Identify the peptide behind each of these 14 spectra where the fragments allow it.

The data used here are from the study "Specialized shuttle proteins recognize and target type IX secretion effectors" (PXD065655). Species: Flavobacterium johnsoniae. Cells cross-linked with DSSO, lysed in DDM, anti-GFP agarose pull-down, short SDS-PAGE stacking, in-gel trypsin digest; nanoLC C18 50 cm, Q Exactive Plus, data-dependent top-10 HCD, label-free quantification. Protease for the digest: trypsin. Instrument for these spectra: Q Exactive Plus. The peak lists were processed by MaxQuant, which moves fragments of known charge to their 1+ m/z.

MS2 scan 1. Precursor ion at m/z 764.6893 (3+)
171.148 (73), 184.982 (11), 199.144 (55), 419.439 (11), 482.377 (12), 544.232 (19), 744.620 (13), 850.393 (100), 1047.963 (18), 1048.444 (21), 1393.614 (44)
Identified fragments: 850.393 = y7; 1393.614 = y12; 199.144 = b2 +VV; 171.148 = a2
Ranked matches: {"VVVNEDDKPTTEDPSFEENK": "uncertain"}

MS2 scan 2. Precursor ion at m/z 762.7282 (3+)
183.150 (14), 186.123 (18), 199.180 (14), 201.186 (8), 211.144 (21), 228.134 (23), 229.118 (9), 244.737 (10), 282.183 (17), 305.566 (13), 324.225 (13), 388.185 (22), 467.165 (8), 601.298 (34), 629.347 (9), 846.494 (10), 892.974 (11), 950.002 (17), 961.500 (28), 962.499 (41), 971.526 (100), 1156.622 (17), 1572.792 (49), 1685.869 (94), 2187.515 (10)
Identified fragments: 971.526 = y8; 1156.622 = y10 +GK; 629.347 = y11++ +T; 1572.792 = y14 +DAE; 1685.869 = y15 +L; 892.974 = y16++ +V; 950.002 = y17++ +N; 388.185 = b3 +[Gln->pyro-Glu]-QYL; 601.298 = b5 +NV; 183.150 = internal PI-CO; 186.123 = internal GK; 211.144 = internal PI; 228.134 = internal LN; 229.118 = internal LD
Ranked matches: {"[Gln->pyro-Glu]-QYLNVLDAETGKPIWEDAIK": "probable"}
Modified residues: cyclisation to pyroglutamate on the N-terminus; Formula: C105H160N24O33; Precursor mass error: +2.1 ppm; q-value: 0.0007

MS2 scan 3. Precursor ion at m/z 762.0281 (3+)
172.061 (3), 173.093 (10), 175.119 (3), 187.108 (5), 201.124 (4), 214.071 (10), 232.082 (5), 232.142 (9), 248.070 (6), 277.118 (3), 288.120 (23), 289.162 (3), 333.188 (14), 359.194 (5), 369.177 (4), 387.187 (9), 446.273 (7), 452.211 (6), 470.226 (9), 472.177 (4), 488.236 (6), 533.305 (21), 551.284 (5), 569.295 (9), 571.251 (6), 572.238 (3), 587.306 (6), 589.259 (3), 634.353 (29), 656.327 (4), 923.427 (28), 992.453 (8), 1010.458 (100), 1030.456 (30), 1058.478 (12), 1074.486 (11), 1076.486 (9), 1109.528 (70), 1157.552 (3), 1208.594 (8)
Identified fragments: 175.119 = y1 +R; 232.142 = y2 +G; 333.188 = y3 +T; 446.273 = y4 +L; 533.305 = y5 +S; 923.427 = y8 +C[Propionamide]ES; 1010.458 = y9 +S; 1109.528 = y10 +V; 1208.594 = y11 +V; 173.093 = b2 +TA; 288.120 = b3 +D; 387.187 = b4 +V; 488.236 = b5 +T; 587.306 = b6 +V; 1076.486 = b12; 992.453 = y9-H2O; 369.177 = b4-H2O; 470.226 = b5-H2O; 569.295 = b6-H2O; 656.327 = b7-H2O; 1058.478 = b12-H2O; 1157.552 = b13-H2O; 359.194 = a4; 187.108 = internal VS; 201.124 = internal VT
Ranked matches: {"TADVTVSGSGNSVVSC[Propionamide]ESSLTGR": "secure"}
Modified residues: propionamide on C16; Formula: C90H154N28O39S; Precursor mass error: -1.0 ppm; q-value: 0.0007; Species: Flavobacterium johnsoniae

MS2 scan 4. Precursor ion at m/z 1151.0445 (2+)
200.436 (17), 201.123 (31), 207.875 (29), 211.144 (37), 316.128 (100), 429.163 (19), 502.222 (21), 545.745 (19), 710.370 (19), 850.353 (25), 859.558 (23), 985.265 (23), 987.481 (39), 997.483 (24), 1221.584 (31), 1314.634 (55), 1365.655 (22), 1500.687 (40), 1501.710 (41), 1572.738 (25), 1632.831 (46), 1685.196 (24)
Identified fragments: 710.370 = y6; 987.481 = y8 +NY; 1500.687 = y12; 201.123 = b2 +TV; 1314.634 = b11
Ranked matches: {"TVLDDWAWAQQNYSFTIDK": "uncertain"}

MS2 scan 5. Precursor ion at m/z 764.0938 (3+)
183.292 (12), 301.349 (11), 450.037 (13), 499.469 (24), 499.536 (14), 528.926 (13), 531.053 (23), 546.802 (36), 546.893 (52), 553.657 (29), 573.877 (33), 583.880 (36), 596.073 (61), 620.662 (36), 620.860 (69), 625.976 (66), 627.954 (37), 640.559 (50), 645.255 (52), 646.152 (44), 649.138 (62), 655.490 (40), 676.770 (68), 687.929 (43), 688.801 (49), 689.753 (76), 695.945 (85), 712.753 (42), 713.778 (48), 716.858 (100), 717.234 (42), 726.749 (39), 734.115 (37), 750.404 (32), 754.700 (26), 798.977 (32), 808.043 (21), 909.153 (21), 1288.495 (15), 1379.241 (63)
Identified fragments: no ion series assigned
Ranked matches: unknown

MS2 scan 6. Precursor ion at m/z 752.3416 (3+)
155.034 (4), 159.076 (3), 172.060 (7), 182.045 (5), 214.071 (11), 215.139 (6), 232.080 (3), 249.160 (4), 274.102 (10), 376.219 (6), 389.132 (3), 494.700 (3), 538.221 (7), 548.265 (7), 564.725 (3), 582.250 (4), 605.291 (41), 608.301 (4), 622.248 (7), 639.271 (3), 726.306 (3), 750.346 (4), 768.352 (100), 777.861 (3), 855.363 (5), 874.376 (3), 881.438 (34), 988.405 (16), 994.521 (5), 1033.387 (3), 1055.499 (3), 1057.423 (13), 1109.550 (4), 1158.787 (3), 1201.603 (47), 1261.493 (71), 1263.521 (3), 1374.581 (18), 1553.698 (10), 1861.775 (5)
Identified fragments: 376.219 = y3 +TQK; 548.265 = y5 +GD; 605.291 = y6 +G; 768.352 = y7 +Y; 881.438 = y8 +I; 994.521 = y9 +L; 1109.550 = y10 +D; 582.250 = b5; 639.271 = b6 +G; 726.306 = b7 +S; 988.405 = b9 +FD; 494.700 = b9++; 538.221 = b10++ +S; 1261.493 = b12 +AD; 1374.581 = b13 +L; 750.346 = y7-H2O; 855.363 = b8-H2O; 1057.423 = b10-H2O; 622.248 = b12-H2O++; 1861.775 = b18-H2O; 159.076 = internal SA; 274.102 = internal SEG; 389.132 = internal DSAD
Ranked matches: {"LDHSEGSFDSADLIYGGDTQK": "secure"}
Modified residues: none; Formula: C96H143N25O38; Precursor mass error: +0.2 ppm; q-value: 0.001; Species: Flavobacterium johnsoniae

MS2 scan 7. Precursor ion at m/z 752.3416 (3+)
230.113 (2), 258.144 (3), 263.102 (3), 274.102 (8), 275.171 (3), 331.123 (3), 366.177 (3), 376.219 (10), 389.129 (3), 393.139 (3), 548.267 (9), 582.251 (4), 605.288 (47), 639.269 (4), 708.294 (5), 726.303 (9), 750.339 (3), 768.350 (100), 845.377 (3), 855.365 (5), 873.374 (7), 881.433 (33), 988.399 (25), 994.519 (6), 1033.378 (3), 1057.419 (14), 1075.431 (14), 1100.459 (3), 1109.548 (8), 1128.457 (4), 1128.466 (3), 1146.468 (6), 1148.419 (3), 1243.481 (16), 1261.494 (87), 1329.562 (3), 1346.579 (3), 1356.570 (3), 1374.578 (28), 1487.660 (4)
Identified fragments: 275.171 = y2 +QK; 376.219 = y3 +T; 548.267 = y5 +GD; 605.288 = y6 +G; 768.350 = y7 +Y; 881.433 = y8 +I; 994.519 = y9 +L; 1109.548 = y10 +D; 366.177 = b3 +LDH; 582.251 = b5 +SE; 639.269 = b6 +G; 726.303 = b7 +S; 873.374 = b8 +F; 988.399 = b9 +D; 1075.431 = b10 +S; 1146.468 = b11 +A; 1261.494 = b12 +D; 1374.578 = b13 +L; 1487.660 = b14 +I; 258.144 = y2-NH3; 750.339 = y7-H2O; 708.294 = b7-H2O; 855.365 = b8-H2O; 1057.419 = b10-H2O; 1128.457 = b11-H2O; 1243.481 = b12-H2O; 1356.570 = b13-H2O; 845.377 = b16-H2O++; 1346.579 = a13; 230.113 = internal TQ; 263.102 = internal FD; 274.102 = internal SEG; 331.123 = internal GGDT; 389.129 = internal DSAD; 393.139 = internal YGGD
Ranked matches: {"LDHSEGSFDSADLIYGGDTQK": "secure"}
Modified residues: none; Formula: C96H143N25O38; Precursor mass error: +0.2 ppm; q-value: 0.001; Species: Flavobacterium johnsoniae

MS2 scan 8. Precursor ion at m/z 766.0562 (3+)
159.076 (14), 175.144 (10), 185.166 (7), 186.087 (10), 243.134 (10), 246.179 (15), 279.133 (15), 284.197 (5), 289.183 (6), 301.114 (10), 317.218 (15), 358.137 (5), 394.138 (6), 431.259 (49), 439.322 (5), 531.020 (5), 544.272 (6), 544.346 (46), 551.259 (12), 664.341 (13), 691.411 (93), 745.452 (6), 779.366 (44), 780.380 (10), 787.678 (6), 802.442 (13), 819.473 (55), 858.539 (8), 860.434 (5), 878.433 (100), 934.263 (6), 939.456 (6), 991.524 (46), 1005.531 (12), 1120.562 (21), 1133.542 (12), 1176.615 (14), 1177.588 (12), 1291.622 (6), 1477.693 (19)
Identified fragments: no ion series assigned
Ranked matches: no peptide assigned

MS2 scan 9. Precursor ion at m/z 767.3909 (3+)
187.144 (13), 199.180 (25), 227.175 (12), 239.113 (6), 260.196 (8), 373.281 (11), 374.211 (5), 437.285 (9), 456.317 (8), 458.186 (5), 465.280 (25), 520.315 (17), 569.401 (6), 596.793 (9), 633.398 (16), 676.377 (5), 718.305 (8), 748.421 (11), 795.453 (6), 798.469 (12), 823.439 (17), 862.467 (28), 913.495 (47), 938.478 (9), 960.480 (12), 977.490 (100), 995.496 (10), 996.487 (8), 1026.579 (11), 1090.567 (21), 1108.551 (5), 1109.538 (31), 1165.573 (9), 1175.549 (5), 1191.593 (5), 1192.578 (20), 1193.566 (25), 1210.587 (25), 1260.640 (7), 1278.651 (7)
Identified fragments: 260.196 = y2 +IK; 373.281 = y3 +L; 187.144 = y3++; 520.315 = y4 +M[Oxidation]; 633.398 = y5 +I; 748.421 = y6 +D; 862.467 = y7 +N; 977.490 = y8 +D; 227.175 = b2 +II; 465.280 = b4 +TH; 676.377 = b6 +PN; 823.439 = b7 +F; 1108.551 = b10 +NGN; 456.317 = y4-CH4SO; 569.401 = y5-CH4SO; 798.469 = y7-CH4SO; 913.495 = y8-CH4SO; 1026.579 = y9-CH4SO; 1191.593 = b11-H2O; 1192.578 = b11-NH3; 596.793 = b11-NH3++; 199.180 = a2; 437.285 = a4; 795.453 = a7; 239.113 = internal TH; 374.211 = internal IM[Oxidation]L; 458.186 = internal LDND
Ranked matches: {"IITHPNFNGNTLDNDIM[Oxidation]LIK isolated at M+1": "probable"}
Modified residues: oxidation on M17; Formula: C101H163N27O32S

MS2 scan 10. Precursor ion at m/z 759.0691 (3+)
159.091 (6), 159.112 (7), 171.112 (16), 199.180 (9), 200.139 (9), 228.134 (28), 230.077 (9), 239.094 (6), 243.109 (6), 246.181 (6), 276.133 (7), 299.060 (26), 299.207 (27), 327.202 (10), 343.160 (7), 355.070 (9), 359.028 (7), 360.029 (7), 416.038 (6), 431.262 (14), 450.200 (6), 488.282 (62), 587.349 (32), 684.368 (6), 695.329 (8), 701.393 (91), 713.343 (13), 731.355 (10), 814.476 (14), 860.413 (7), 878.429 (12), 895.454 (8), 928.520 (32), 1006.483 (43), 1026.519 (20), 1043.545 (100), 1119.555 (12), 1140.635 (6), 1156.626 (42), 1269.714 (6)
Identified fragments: 246.181 = y2 +VK; 431.262 = y4 +GQ; 488.282 = y5 +G; 587.349 = y6 +V; 701.393 = y7 +N; 814.476 = y8 +I; 928.520 = y9 +N; 1043.545 = y10 +D; 1156.626 = y11 +I; 1269.714 = y12 +L; 171.112 = b2 +VA; 228.134 = b3 +G; 327.202 = b4 +V; 731.355 = b8; 878.429 = b9 +F; 1006.483 = b10 +Q; 684.368 = y7-NH3; 1026.519 = y10-NH3; 713.343 = b8-H2O; 860.413 = b9-H2O; 200.139 = a3; 299.207 = a4; 230.077 = internal DN; 243.109 = internal GGQ; 276.133 = internal FQ; 343.160 = internal IDN; 450.200 = internal SSFQ
Ranked matches: {"VAGVTESSFQLIDNINVGGQVK": "secure"}
Modified residues: none; Formula: C99H163N27O34; Precursor mass error: -0.0 ppm; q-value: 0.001; Species: Flavobacterium johnsoniae

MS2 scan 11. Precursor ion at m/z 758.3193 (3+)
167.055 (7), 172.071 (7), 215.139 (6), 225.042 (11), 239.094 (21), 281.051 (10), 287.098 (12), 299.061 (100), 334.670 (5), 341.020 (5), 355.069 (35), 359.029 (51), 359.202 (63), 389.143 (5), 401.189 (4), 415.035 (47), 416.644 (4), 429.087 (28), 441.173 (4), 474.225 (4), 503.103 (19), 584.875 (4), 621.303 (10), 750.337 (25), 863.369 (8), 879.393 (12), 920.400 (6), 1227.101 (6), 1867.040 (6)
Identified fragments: 359.202 = y3 +PSR; 474.225 = y4 +D; 621.303 = y5 +F; 750.337 = y6 +E; 879.393 = y7 +E; 863.369 = y13++; 920.400 = y14++ +N; 172.071 = b2 +GN; 287.098 = b3 +D; 441.173 = internal NYY
Ranked matches: {"GNDFNYYKDNYEEFDPSR": "secure"}
Modified residues: none; Formula: C101H133N25O36; Precursor mass error: +0.7 ppm; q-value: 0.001; Species: Flavobacterium johnsoniae

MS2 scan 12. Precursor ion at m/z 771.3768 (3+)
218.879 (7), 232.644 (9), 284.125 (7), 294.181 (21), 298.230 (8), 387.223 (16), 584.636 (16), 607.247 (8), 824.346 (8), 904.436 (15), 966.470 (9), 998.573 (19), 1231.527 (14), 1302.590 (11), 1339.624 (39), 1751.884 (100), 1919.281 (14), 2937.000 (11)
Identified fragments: no ion series assigned
Ranked matches: no confident match

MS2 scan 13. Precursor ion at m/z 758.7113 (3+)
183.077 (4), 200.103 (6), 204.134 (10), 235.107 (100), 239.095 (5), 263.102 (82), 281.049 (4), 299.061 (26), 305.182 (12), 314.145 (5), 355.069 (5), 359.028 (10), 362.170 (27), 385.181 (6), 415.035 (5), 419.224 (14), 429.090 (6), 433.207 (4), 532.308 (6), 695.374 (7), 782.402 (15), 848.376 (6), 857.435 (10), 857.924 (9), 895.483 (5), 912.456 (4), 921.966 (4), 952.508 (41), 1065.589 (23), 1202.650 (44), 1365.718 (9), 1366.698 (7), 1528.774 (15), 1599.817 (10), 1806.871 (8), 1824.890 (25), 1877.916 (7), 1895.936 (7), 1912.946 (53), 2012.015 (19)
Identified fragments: 204.134 = y2 +GK; 305.182 = y3 +T; 419.224 = y4 +N; 532.308 = y5 +L; 695.374 = y6 +Y; 782.402 = y7 +S; 895.483 = y8 +L; 952.508 = y9 +G; 1065.589 = y10 +L; 1202.650 = y11 +H; 1365.718 = y12 +Y; 1528.774 = y13 +Y; 1599.817 = y14 +A; 857.435 = y15++ +N; 1912.946 = y17 +AQ; 2012.015 = y18 +V; 263.102 = b2 +DF; 362.170 = b3 +V; 433.207 = b4 +A; 1824.890 = y16-NH3; 912.456 = y16-H2O++; 1895.936 = y17-NH3; 235.107 = a2; 200.103 = internal AQ; 314.145 = internal AQN; 385.181 = internal AQNA
Ranked matches: {"DFVAQNAYYHLGLSYLNTGK": "secure"}
Modified residues: none; Formula: C105H152N26O31; Precursor mass error: +0.2 ppm; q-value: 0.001; Species: Flavobacterium johnsoniae

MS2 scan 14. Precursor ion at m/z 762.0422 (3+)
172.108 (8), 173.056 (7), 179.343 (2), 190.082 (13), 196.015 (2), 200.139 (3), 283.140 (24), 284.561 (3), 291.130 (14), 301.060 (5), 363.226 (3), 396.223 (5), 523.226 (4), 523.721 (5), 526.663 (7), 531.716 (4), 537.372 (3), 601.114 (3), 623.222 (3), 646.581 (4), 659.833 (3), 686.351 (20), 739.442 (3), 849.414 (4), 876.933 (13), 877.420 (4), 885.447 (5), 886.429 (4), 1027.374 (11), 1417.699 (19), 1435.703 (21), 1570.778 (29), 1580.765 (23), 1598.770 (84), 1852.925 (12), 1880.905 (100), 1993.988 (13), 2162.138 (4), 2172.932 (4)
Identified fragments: no ion series assigned
Ranked matches: not identified